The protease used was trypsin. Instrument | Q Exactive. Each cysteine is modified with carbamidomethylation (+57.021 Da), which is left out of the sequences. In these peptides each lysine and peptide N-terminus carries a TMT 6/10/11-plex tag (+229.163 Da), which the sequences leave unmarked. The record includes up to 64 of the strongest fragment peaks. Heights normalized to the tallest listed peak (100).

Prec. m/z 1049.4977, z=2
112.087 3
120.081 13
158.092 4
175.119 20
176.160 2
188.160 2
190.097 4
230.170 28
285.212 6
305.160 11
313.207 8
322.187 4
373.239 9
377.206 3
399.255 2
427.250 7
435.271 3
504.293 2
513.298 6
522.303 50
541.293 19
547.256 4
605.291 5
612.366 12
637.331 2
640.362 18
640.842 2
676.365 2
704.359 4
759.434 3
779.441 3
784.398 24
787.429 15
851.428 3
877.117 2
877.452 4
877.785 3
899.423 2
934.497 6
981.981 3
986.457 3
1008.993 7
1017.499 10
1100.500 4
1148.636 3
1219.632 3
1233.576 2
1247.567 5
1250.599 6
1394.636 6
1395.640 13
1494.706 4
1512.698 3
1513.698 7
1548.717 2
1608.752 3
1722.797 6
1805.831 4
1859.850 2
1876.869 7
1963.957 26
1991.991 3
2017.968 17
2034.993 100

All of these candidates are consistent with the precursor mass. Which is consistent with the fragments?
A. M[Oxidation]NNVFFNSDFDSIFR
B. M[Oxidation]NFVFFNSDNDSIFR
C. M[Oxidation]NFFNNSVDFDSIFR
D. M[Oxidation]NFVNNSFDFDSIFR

Final answer: A, M[Oxidation]NNVFFNSDFDSIFR. For the b and y ions, the match counts are 15 for A, 6 for B, 9 for C and 10 for D.

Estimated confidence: almost certain
Peak identities: 112.087 imm. R-NH3, 120.081 imm. F, 158.092 y1-NH3, 175.119 y1, 230.170 whole tag, 305.160 y2-NH3, 322.187 y2, 377.206 b1, 427.250 b2-CH4SO, 435.271 y3, 504.293 y4-H2O, 522.303 y4, 541.293 b3-CH4SO, 605.291 b3, 637.331 y5, 640.362 b4-CH4SO, 676.365 a4, 704.359 b4, 784.398 y6, 787.429 b5-CH4SO, 851.428 b5, 899.423 y7, 934.497 b6-CH4SO, 986.457 y8, 1017.499 precursor-CH4SO 2+, 1100.500 y9, 1247.567 y10, 1250.599 b9-CH4SO, 1394.636 y11, 1512.698 b11-CH4SO